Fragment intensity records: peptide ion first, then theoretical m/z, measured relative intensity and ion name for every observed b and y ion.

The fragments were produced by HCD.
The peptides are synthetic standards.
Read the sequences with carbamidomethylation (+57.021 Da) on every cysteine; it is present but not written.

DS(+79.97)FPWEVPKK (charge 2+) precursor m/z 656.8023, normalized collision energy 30
MZ 147.113 h 8 annotation y(1),
MZ 275.208 h 2 annotation y(2),
MZ 283.033 h 3 annotation b(2),
MZ 372.261 h 37 annotation y(3),
MZ 430.101 h 1 annotation b(3),
MZ 442.255 h 46 annotation y(7)^2,
MZ 471.329 h 13 annotation y(4),
MZ 515.790 h 5 annotation y(8)^2,
MZ 786.451 h 15 annotation y(6),
MZ 883.504 h 100 annotation y(7),
MZ 1030.572 h 2 annotation y(8)

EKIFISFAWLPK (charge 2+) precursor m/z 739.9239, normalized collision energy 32
MZ 147.113 h 9 annotation y(1),
MZ 244.166 h 100 annotation y(2),
MZ 258.145 h 29 annotation b(2),
MZ 357.250 h 20 annotation y(3),
MZ 371.229 h 77 annotation b(3),
MZ 518.297 h 20 annotation b(4),
MZ 543.329 h 13 annotation y(4),
MZ 614.366 h 13 annotation y(5),
MZ 631.381 h 11 annotation b(5),
MZ 675.403 h 6 annotation y(11)^2,
MZ 761.434 h 15 annotation y(6),
MZ 848.466 h 65 annotation y(7),
MZ 936.519 h 6 annotation b(8),
MZ 961.551 h 44 annotation y(8),
MZ 1108.619 h 76 annotation y(9),
MZ 1122.598 h 7 annotation b(9),
MZ 1221.703 h 37 annotation y(10),
MZ 1235.682 h 9 annotation b(10)

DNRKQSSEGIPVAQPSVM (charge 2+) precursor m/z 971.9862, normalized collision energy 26
MZ 150.058 h 1 annotation y(1),
MZ 249.127 h 8 annotation y(2),
MZ 336.159 h 2 annotation y(3),
MZ 386.178 h 3 annotation b(3),
MZ 433.212 h 100 annotation y(4),
MZ 514.273 h 3 annotation b(4),
MZ 558.276 h 4 annotation b(10)^2,
MZ 561.270 h 12 annotation y(5),
MZ 606.802 h 2 annotation b(11)^2,
MZ 632.307 h 4 annotation y(6),
MZ 642.332 h 5 annotation b(5),
MZ 656.336 h 5 annotation b(12)^2,
MZ 691.855 h 8 annotation b(13)^2,
MZ 729.364 h 2 annotation b(6),
MZ 755.884 h 51 annotation b(14)^2,
MZ 804.410 h 6 annotation b(15)^2,
MZ 816.396 h 1 annotation b(7),
MZ 828.428 h 53 annotation y(8),
MZ 847.926 h 14 annotation b(16)^2,
MZ 857.451 h 1 annotation y(16)^2,
MZ 897.461 h 30 annotation b(17)^2,
MZ 914.473 h 13 annotation y(17)^2,
MZ 941.512 h 2 annotation y(9),
MZ 945.438 h 6 annotation b(8),
MZ 998.534 h 2 annotation y(10),
MZ 1002.460 h 4 annotation b(9),
MZ 1115.544 h 75 annotation b(10),
MZ 1212.597 h 2 annotation b(11),
MZ 1311.665 h 10 annotation b(12),
MZ 1382.702 h 10 annotation b(13),
MZ 1510.761 h 15 annotation b(14)

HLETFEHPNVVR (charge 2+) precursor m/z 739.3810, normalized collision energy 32
MZ 175.119 h 11 annotation y(1),
MZ 251.150 h 76 annotation b(2),
MZ 274.187 h 3 annotation y(2),
MZ 361.209 h 2 annotation y(6)^2,
MZ 373.256 h 1 annotation y(3),
MZ 380.193 h 10 annotation b(3),
MZ 481.241 h 6 annotation b(4),
MZ 487.299 h 2 annotation y(4),
MZ 499.264 h 2 annotation y(8)^2,
MZ 549.788 h 4 annotation y(9)^2,
MZ 553.257 h 1 annotation b(9)^2,
MZ 584.352 h 41 annotation y(5),
MZ 602.791 h 3 annotation b(10)^2,
MZ 614.309 h 9 annotation y(10)^2,
MZ 628.309 h 4 annotation b(5),
MZ 652.325 h 1 annotation b(11)^2,
MZ 670.852 h 22 annotation y(11)^2,
MZ 721.410 h 38 annotation y(6),
MZ 757.352 h 14 annotation b(6),
MZ 850.453 h 16 annotation y(7),
MZ 894.410 h 12 annotation b(7),
MZ 997.521 h 17 annotation y(8),
MZ 1098.569 h 36 annotation y(9),
MZ 1204.575 h 2 annotation b(10),
MZ 1227.612 h 100 annotation y(10),
MZ 1303.643 h 2 annotation b(11),
MZ 1340.696 h 26 annotation y(11)

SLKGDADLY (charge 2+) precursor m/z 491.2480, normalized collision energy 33
MZ 182.081 h 100 annotation y(1),
MZ 201.123 h 7 annotation b(2),
MZ 295.165 h 8 annotation y(2),
MZ 329.218 h 2 annotation b(3),
MZ 344.169 h 3 annotation b(7)^2,
MZ 386.240 h 3 annotation b(4),
MZ 501.267 h 9 annotation b(5),
MZ 572.304 h 15 annotation b(6),
MZ 687.331 h 75 annotation b(7),
MZ 781.373 h 6 annotation y(7),
MZ 800.415 h 15 annotation b(8)

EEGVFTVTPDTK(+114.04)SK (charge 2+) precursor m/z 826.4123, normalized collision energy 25
MZ 234.145 h 7 annotation y(2),
MZ 259.092 h 8 annotation b(2),
MZ 316.114 h 16 annotation b(3),
MZ 415.182 h 23 annotation b(4),
MZ 476.283 h 5 annotation y(3),
MZ 562.251 h 8 annotation b(5),
MZ 577.330 h 5 annotation y(4),
MZ 619.325 h 5 annotation y(10)^2,
MZ 663.298 h 6 annotation b(6),
MZ 697.370 h 7 annotation y(12)^2,
MZ 762.367 h 11 annotation b(7),
MZ 789.410 h 81 annotation y(6),
MZ 890.458 h 100 annotation y(7),
MZ 989.526 h 40 annotation y(8),
MZ 1090.574 h 67 annotation y(9),
MZ 1237.642 h 90 annotation y(10),
MZ 1393.732 h 6 annotation y(12)

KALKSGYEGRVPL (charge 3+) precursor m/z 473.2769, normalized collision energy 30
MZ 132.102 h 2 annotation y(1),
MZ 200.139 h 3 annotation b(2),
MZ 229.155 h 53 annotation y(2),
MZ 313.223 h 10 annotation b(3),
MZ 328.223 h 3 annotation y(3),
MZ 335.698 h 1 annotation y(6)^2,
MZ 374.721 h 3 annotation b(7)^2,
MZ 417.229 h 7 annotation y(7)^2,
MZ 439.243 h 5 annotation b(8)^2,
MZ 441.318 h 5 annotation b(4),
MZ 484.324 h 2 annotation y(4),
MZ 541.346 h 54 annotation y(5),
MZ 545.804 h 11 annotation b(10)^2,
MZ 553.304 h 41 annotation y(10)^2,
MZ 585.372 h 1 annotation b(6),
MZ 595.338 h 12 annotation b(11)^2,
MZ 609.846 h 40 annotation y(11)^2,
MZ 645.364 h 100 annotation y(12)^2,
MZ 670.388 h 41 annotation y(6),
MZ 748.435 h 1 annotation b(7),
MZ 833.452 h 5 annotation y(7),
MZ 890.473 h 11 annotation y(8),
MZ 977.505 h 27 annotation y(9),
MZ 1105.600 h 3 annotation y(10)

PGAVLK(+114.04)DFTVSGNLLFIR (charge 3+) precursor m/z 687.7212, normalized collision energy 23
MZ 175.119 h 13 annotation y(1),
MZ 226.119 h 6 annotation b(3),
MZ 325.187 h 23 annotation b(4),
MZ 435.271 h 30 annotation y(3),
MZ 438.271 h 23 annotation b(5),
MZ 460.272 h 5 annotation y(8)^2,
MZ 509.806 h 6 annotation y(9)^2,
MZ 522.280 h 21 annotation b(9)^2,
MZ 548.355 h 29 annotation y(4),
MZ 560.330 h 5 annotation y(10)^2,
MZ 571.814 h 27 annotation b(10)^2,
MZ 615.330 h 19 annotation b(11)^2,
MZ 661.440 h 10 annotation y(5),
MZ 680.409 h 8 annotation b(6),
MZ 700.862 h 7 annotation b(13)^2,
MZ 757.404 h 18 annotation b(14)^2,
MZ 775.482 h 8 annotation y(6),
MZ 795.436 h 9 annotation b(7),
MZ 812.446 h 8 annotation y(13)^2,
MZ 813.946 h 17 annotation b(15)^2,
MZ 832.504 h 51 annotation y(7),
MZ 868.988 h 14 annotation y(14)^2,
MZ 918.523 h 8 annotation y(15)^2,
MZ 919.536 h 100 annotation y(8),
MZ 1018.604 h 26 annotation y(9),
MZ 1043.552 h 11 annotation b(9),
MZ 1119.652 h 16 annotation y(10),
MZ 1142.620 h 11 annotation b(10)

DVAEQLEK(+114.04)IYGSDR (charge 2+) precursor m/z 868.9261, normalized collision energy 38
MZ 175.119 h 55 annotation y(1),
MZ 215.103 h 88 annotation b(2),
MZ 286.140 h 48 annotation b(3),
MZ 290.146 h 7 annotation y(2),
MZ 377.178 h 10 annotation y(3),
MZ 415.182 h 24 annotation b(4),
MZ 434.199 h 62 annotation y(4),
MZ 543.241 h 6 annotation b(5),
MZ 597.263 h 100 annotation y(5),
MZ 656.325 h 6 annotation b(6),
MZ 710.347 h 64 annotation y(6),
MZ 952.485 h 64 annotation y(7),
MZ 1081.527 h 79 annotation y(8),
MZ 1194.611 h 73 annotation y(9),
MZ 1322.670 h 34 annotation y(10),
MZ 1451.713 h 17 annotation y(11),
MZ 1522.750 h 14 annotation y(12)

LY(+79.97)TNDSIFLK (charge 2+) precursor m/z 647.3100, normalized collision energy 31
MZ 147.113 h 31 annotation y(1),
MZ 260.197 h 26 annotation y(2),
MZ 357.121 h 88 annotation b(2),
MZ 407.265 h 42 annotation y(3),
MZ 458.169 h 15 annotation b(3),
MZ 520.349 h 8 annotation y(4),
MZ 572.212 h 2 annotation b(4),
MZ 607.381 h 22 annotation y(5),
MZ 687.239 h 8 annotation b(5),
MZ 722.408 h 14 annotation y(6),
MZ 774.271 h 8 annotation b(6),
MZ 836.451 h 27 annotation y(7),
MZ 887.355 h 6 annotation b(7),
MZ 937.499 h 100 annotation y(8),
MZ 1034.423 h 3 annotation b(8),
MZ 1180.529 h 47 annotation y(9)

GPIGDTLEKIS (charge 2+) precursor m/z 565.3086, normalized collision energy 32
MZ 106.050 h 7 annotation y(1),
MZ 155.081 h 100 annotation b(2),
MZ 219.134 h 10 annotation y(2),
MZ 268.166 h 12 annotation b(3),
MZ 325.187 h 6 annotation b(4),
MZ 347.229 h 28 annotation y(3),
MZ 440.214 h 13 annotation b(5),
MZ 476.271 h 8 annotation y(4),
MZ 536.798 h 7 annotation y(10)^2,
MZ 690.403 h 10 annotation y(6),
MZ 783.388 h 19 annotation b(8),
MZ 805.430 h 10 annotation y(7),
MZ 862.452 h 49 annotation y(8),
MZ 911.483 h 26 annotation b(9),
MZ 975.536 h 24 annotation y(9)

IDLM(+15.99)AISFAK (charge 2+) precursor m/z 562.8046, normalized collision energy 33
MZ 147.113 h 20 annotation y(1),
MZ 218.150 h 19 annotation y(2),
MZ 229.118 h 54 annotation b(2),
MZ 342.202 h 18 annotation b(3),
MZ 365.218 h 17 annotation y(3),
MZ 392.207 h 7 annotation y(7)^2,
MZ 448.749 h 20 annotation y(8)^2,
MZ 452.250 h 55 annotation y(4),
MZ 489.238 h 7 annotation b(4),
MZ 560.275 h 10 annotation b(5),
MZ 565.334 h 31 annotation y(5),
MZ 636.372 h 100 annotation y(6),
MZ 783.407 h 58 annotation y(7),
MZ 896.491 h 39 annotation y(8),
MZ 1011.518 h 54 annotation y(9)

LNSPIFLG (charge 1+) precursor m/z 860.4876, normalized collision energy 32
MZ 189.123 h 8 annotation y(2),
MZ 228.134 h 44 annotation b(2),
MZ 315.166 h 71 annotation b(3),
MZ 336.192 h 46 annotation y(3),
MZ 412.219 h 63 annotation b(4),
MZ 525.303 h 56 annotation b(5),
MZ 546.329 h 100 annotation y(5),
MZ 633.361 h 21 annotation y(6),
MZ 672.372 h 56 annotation b(6),
MZ 785.456 h 34 annotation b(7)